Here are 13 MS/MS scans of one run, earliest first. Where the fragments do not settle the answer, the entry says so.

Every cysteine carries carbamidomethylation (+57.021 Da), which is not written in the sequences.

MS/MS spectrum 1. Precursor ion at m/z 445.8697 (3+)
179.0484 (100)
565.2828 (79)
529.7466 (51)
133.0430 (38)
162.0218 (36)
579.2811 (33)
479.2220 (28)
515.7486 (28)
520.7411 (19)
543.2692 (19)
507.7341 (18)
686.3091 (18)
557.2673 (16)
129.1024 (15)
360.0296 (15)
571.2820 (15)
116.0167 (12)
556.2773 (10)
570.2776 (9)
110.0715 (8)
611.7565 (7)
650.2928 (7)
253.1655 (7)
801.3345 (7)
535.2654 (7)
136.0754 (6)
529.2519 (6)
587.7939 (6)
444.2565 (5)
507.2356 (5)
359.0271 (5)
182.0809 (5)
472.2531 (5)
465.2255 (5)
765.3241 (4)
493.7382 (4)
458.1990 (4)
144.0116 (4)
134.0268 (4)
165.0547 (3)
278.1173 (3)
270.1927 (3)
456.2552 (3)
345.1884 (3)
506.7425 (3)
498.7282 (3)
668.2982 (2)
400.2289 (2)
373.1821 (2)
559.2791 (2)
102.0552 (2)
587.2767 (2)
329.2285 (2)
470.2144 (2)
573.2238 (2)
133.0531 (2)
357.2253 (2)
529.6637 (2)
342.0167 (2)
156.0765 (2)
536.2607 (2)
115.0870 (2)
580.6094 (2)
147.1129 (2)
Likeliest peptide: IREGDDDRTVC [probable, 90%]
PTMs: only the fixed ones | Explained intensity: 52% | Cleavages seen: 9 of 10
Peak assignments:
ion	m/z
imm. E	102.0552
imm. C(cam)	133.0430
y1	179.0484
b2-NH3	253.1655
b2	270.1927
y2	278.1173
RTV internal	357.2253
DRT internal	373.1821
b4	456.2552
REGD internal	458.1990
b8-H2O++	470.2144
DRTV internal	472.2531
b8++	479.2220
b9-H2O++	520.7411
b9++	529.7466
y4	535.2654
b10-H2O++	570.2776
b5	571.2820
b10++	579.2811
y10++	611.7565
y5	650.2928
b6-H2O	668.2982
b6	686.3091
y6	765.3241
b7	801.3345

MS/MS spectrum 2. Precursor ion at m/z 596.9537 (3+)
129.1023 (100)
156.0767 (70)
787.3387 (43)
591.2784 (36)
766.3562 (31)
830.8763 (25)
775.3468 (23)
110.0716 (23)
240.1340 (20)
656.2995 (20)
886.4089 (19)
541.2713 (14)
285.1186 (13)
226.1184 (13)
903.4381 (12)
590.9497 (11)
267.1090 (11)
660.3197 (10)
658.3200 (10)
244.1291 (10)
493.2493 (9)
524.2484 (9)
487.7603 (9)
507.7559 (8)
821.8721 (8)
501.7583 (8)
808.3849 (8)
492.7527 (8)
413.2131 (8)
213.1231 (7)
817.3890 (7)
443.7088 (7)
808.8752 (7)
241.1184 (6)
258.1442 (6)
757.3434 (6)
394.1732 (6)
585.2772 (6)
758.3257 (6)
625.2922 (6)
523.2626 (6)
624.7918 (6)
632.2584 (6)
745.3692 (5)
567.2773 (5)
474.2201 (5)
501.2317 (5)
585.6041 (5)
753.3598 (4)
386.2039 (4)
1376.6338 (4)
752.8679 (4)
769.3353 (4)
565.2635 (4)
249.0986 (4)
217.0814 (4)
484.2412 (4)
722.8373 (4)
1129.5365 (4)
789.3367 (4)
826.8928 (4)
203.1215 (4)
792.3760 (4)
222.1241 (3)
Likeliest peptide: no confident match

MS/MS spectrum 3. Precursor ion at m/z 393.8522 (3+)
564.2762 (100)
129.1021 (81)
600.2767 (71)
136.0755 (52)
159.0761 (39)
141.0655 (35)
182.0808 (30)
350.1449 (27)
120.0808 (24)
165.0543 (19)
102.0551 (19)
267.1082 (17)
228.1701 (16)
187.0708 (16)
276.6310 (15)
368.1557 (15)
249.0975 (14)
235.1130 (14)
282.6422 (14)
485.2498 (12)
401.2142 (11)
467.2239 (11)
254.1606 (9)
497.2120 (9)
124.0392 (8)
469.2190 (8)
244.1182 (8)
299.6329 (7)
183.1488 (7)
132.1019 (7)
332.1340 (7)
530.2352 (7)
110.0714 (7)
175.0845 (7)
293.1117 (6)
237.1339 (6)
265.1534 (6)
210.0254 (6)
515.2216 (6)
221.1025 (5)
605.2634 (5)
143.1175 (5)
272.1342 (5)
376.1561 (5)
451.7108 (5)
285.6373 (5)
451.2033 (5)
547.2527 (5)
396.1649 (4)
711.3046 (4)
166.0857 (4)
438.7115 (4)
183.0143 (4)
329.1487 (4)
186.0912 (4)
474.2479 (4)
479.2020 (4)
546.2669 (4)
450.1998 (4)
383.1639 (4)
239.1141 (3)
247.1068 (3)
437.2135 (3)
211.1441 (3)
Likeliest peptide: EHTFTPREY [confident, 98%]
PTMs: none | Explained intensity: 43% | Cleavages seen: 6 of 8 | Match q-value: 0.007 | Protein: Nck-associated protein 1 (NCKAP1, Q9Y2A7)
Peak assignments:
ion	m/z
a1	102.0551
imm. H	110.0714
imm. F	120.0808
imm. Y	136.0755
y1	182.0808
a2	239.1141
b2-H2O	249.0975
PR internal	254.1606
b2	267.1082
y4++	282.6422
y2-H2O	293.1117
b5-H2O++	299.6329
b3-H2O	350.1449
b3	368.1557
y3-NH3	450.1998
y3	467.2239
b4-H2O	497.2120
b4	515.2216
y4-H2O	546.2669
y4-NH3	547.2527
y4	564.2762

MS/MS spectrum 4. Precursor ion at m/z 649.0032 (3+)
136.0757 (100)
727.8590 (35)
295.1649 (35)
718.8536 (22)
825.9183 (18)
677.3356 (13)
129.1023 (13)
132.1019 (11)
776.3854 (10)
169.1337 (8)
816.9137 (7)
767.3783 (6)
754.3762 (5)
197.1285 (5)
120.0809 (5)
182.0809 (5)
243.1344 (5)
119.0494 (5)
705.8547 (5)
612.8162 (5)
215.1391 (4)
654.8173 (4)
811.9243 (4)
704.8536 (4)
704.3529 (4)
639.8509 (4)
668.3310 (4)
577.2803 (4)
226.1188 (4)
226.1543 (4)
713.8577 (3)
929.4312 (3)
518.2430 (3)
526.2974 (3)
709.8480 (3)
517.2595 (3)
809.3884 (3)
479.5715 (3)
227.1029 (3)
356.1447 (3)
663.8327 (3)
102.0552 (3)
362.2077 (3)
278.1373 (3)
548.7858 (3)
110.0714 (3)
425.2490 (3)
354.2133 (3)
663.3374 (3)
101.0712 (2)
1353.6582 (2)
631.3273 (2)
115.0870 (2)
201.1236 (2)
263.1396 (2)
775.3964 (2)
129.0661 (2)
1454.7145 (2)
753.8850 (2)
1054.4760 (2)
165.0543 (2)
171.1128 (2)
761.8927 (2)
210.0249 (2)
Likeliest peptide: no reliable match

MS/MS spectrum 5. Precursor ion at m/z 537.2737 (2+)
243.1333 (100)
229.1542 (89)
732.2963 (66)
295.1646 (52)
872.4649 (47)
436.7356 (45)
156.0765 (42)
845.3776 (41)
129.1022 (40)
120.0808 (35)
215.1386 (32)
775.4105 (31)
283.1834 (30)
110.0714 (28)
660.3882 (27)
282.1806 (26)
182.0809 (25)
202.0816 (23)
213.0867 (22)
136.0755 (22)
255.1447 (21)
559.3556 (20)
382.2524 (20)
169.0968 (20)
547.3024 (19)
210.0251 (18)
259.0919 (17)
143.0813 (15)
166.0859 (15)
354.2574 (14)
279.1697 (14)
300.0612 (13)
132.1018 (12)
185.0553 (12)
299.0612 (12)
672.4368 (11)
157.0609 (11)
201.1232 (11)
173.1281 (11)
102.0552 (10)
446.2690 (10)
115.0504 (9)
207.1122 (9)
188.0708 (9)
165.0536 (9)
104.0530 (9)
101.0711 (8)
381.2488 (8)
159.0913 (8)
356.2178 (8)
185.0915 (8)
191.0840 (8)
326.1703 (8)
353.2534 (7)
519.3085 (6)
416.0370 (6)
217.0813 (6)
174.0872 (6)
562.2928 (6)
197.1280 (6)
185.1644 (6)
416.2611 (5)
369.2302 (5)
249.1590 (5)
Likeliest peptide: SNPDLMRQL [confident, 98%]
PTMs: none | Explained intensity: 27% | Cleavages seen: 6 of 8 | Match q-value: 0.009
Peak assignments:
ion	m/z
imm. Q	101.0711
imm. M	104.0530
y1	132.1018
a2	174.0872
b2-NH3	185.0553
b2	202.0816
y2-NH3	243.1333
PDL internal	326.1703
y3	416.2611
y7++	436.7356
y4	547.3024
y5	660.3882
y6	775.4105
y7	872.4649

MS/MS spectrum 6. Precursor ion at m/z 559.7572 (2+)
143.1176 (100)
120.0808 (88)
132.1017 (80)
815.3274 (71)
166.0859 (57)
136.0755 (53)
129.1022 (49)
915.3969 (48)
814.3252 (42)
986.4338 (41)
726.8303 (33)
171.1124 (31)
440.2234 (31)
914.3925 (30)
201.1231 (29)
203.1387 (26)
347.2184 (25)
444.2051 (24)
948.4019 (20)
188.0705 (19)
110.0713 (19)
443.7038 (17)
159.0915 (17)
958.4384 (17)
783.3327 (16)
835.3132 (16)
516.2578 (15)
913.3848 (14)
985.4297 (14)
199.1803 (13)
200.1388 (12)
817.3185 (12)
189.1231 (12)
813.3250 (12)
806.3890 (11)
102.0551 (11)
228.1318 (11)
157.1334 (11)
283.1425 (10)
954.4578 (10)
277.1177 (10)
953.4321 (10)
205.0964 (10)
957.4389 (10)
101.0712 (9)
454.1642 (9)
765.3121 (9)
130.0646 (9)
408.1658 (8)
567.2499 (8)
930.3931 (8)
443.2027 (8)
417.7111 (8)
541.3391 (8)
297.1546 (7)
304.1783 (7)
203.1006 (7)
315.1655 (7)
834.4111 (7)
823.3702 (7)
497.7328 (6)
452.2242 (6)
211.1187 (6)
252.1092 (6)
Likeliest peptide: GLLDNHSSEF [likely, 70%] / something unlisted [unlikely, 30%]
Peak assignments:
ion	m/z
imm. E	102.0551
imm. H	110.0713
imm. F	120.0808
a2	143.1176
y1	166.0859
b2	171.1124
y2-H2O	277.1177
DNHS internal	454.1642
y7-H2O	817.3185
y7	835.3132
y8-H2O	930.3931
y8	948.4019
b9	953.4321

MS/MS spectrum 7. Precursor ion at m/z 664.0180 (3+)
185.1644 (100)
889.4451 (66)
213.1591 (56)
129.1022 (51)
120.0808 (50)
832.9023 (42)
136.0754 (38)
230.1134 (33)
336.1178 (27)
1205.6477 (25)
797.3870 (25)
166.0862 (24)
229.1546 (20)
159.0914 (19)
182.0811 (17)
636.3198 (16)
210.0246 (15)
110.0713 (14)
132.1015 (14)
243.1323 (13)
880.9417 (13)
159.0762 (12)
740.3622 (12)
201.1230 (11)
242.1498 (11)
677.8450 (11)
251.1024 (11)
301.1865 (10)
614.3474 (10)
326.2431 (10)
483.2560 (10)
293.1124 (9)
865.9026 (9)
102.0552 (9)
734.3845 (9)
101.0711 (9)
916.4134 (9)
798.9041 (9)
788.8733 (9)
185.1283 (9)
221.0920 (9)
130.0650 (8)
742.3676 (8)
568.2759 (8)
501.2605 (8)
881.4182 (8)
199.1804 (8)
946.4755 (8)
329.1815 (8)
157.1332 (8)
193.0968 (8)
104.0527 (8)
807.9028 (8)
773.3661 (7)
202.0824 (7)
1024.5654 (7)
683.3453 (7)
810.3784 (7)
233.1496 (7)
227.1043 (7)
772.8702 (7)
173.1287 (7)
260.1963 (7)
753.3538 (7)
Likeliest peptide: VILANNCPALRKSEIEY [probable, 90%]
PTMs: only the fixed ones | Explained intensity: 45% | Cleavages seen: 7 of 16 | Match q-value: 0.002 | Protein: Large ribosomal subunit protein eL30 (RPL30, P62888)
Peak assignments:
ion	m/z
imm. E	102.0552
imm. Y	136.0754
LA-CO internal	157.1332
y1	182.0811
LA internal	185.1283
a2	185.1644
b2	213.1591
EI internal	243.1323
y2-H2O	293.1124
b3	326.2431
y11++	683.3453
y12++	740.3622
y13-NH3++	788.8733
y13++	797.3870
y14++	832.9023
y15-NH3++	880.9417
y15++	889.4451
y10	1205.6477

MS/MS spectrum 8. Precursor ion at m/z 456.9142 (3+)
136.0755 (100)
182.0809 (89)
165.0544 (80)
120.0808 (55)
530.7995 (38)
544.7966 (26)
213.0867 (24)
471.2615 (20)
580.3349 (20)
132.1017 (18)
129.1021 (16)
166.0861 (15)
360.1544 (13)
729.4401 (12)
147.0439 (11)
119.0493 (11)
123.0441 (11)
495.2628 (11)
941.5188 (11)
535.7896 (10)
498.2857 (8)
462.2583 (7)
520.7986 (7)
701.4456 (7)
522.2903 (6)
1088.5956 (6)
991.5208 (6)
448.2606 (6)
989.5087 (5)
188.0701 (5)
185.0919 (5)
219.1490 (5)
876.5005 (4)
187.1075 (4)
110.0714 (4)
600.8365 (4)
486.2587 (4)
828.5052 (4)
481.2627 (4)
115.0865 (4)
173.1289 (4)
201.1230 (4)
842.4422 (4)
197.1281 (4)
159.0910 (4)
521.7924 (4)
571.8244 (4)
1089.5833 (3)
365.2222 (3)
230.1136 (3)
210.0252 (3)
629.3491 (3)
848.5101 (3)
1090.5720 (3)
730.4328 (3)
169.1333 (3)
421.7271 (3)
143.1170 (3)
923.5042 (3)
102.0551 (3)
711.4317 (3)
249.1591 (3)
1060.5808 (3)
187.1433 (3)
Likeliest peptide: VPRKTFPDFVY [probable, 95%]
PTMs: none | Explained intensity: 52% | Cleavages seen: 5 of 10 | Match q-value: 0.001 | Protein: Dihydropyrimidinase-related protein 4 (DPYSL4, O14531)
Peak assignments:
ion	m/z
imm. F	120.0808
imm. Y	136.0755
a2	169.1333
y1	182.0809
PD-CO internal	185.0919
b2	197.1281
PD internal	213.0867
FPD internal	360.1544
b6++	365.2222
b8-H2O++	462.2583
b8++	471.2615
b9-H2O++	535.7896
b9++	544.7966
a6	701.4456
b6-H2O	711.4317
b6	729.4401
b8-H2O	923.5042
b8	941.5188
b9	1088.5956

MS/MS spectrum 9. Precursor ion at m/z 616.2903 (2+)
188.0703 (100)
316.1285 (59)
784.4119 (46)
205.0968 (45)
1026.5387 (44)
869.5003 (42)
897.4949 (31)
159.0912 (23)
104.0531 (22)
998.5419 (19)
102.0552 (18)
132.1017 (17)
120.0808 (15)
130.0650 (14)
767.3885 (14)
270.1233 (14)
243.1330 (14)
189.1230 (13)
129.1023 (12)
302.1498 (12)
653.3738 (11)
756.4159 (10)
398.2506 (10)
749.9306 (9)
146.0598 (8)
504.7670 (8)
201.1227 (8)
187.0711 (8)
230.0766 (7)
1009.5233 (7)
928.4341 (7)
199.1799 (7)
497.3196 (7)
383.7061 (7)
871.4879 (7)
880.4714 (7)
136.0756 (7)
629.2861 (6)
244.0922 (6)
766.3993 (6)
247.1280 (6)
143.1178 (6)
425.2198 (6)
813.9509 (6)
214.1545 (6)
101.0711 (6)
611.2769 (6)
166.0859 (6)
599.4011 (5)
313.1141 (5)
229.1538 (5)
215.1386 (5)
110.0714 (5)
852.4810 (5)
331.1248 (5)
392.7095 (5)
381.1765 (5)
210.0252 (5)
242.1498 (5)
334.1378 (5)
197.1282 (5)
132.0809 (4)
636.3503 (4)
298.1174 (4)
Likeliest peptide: QDSIGQLENDL [likely, 70%] / something unlisted [unlikely, 30%]
Peak assignments:
ion	m/z
a1	101.0711
imm. E	102.0552
y1	132.1017
b2	244.0922
y2	247.1280
b3-H2O	313.1141
b3	331.1248
b6-H2O	611.2769
b6	629.2861

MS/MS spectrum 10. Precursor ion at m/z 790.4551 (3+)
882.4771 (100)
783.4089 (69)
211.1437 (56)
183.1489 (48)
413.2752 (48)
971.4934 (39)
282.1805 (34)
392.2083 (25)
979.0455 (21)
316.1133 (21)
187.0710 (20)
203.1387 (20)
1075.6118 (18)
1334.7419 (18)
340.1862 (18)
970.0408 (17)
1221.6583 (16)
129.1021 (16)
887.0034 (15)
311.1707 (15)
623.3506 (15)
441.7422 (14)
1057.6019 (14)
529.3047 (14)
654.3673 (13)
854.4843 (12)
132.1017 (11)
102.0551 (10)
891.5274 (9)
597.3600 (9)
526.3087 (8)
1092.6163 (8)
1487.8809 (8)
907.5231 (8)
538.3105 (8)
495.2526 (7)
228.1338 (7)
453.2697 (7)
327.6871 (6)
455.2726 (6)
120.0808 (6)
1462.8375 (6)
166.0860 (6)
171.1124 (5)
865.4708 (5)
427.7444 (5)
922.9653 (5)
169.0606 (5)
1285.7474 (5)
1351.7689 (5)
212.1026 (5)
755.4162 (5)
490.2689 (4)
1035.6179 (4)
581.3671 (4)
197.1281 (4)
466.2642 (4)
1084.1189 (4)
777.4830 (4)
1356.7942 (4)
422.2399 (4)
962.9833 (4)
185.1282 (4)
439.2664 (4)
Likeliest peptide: unidentified

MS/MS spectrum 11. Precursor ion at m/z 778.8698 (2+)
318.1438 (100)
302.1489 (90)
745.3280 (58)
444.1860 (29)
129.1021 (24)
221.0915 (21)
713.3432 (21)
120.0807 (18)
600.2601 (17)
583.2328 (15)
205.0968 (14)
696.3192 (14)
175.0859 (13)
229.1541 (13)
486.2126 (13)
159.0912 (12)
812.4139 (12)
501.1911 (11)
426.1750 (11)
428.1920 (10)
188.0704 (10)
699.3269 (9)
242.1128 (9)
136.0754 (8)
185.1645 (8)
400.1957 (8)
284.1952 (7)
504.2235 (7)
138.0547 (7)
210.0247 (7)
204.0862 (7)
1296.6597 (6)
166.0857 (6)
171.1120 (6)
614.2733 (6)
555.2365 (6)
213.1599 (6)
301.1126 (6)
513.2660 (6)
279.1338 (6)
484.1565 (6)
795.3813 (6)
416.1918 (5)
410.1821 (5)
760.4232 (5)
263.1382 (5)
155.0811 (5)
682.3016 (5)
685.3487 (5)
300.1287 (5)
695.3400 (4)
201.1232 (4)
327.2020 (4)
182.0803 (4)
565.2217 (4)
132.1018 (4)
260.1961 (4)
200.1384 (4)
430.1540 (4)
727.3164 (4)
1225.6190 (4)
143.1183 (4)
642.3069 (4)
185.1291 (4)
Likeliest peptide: PGTSLENIYSMMLT [unlikely, 15%] / QCAKEQLDIHDSL [unlikely, 10%] / something unlisted [likely, 75%]
Peak assignments, assuming the first:
ion	m/z
imm. Y	136.0754
b2	155.0811
b7-NH3	682.3016
b7	699.3269
y6-H2O	727.3164
y6	745.3280
b8-NH3	795.3813
b8	812.4139

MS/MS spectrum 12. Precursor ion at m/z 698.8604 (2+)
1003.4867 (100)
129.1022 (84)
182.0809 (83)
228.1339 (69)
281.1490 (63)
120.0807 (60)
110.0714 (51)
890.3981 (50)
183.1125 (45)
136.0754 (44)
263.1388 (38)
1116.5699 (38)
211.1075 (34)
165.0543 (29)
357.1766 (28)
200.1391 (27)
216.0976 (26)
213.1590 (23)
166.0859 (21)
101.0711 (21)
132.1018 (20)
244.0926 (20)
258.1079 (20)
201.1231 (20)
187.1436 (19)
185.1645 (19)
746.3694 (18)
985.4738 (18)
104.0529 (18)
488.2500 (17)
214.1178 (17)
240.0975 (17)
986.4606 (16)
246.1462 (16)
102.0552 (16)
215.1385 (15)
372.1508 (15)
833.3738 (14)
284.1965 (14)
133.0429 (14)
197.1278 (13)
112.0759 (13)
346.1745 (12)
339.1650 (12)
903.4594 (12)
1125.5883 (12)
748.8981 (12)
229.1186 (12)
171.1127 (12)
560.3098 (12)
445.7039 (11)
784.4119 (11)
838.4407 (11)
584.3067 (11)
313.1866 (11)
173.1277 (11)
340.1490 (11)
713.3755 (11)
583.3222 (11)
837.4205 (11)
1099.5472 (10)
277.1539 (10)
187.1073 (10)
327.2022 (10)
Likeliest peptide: SDSNKGMLGLIVY [probable, 90%]
PTMs: none | Explained intensity: 33% | Cleavages seen: 5 of 12 | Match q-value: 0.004 | Protein: Synaptic vesicle glycoprotein 2A (SV2A, Q7L0J3)
Peak assignments:
ion	m/z
imm. M	104.0529
imm. Y	136.0754
y1	182.0809
y2-H2O	263.1388
y2	281.1490
LGL internal	284.1965
b9++	445.7039
b8	833.3738
b9	890.3981
b10-H2O	985.4738
b10-NH3	986.4606
b10	1003.4867
b11-NH3	1099.5472
b11	1116.5699

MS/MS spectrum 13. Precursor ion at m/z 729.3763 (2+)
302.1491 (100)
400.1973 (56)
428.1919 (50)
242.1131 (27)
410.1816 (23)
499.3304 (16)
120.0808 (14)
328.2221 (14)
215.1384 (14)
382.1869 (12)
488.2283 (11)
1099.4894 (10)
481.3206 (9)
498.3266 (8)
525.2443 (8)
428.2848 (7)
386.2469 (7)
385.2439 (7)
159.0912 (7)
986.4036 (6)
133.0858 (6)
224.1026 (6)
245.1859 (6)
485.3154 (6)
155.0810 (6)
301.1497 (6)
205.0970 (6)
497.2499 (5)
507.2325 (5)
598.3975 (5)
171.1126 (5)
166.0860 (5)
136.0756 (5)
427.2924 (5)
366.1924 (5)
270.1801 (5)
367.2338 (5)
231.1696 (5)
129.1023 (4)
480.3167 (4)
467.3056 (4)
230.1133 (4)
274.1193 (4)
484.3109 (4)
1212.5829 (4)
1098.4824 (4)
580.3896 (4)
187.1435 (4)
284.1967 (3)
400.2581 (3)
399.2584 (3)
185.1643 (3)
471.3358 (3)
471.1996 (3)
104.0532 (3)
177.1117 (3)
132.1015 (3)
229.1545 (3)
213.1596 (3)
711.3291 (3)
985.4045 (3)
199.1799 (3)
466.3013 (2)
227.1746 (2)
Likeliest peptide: not identified

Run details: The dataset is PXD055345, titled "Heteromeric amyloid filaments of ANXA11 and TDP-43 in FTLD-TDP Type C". The material is from Homo sapiens. Conditions of this sample: material: prefrontal cortex, sarkosyl-insoluble filament extract; clinical group: FTLD-TDP type C; extract: sarkosyl-insoluble, chymotrypsin digest; fraction: 1. Digested with chymotrypsin. Instrument: Q Exactive Plus; fragmentation: HCD.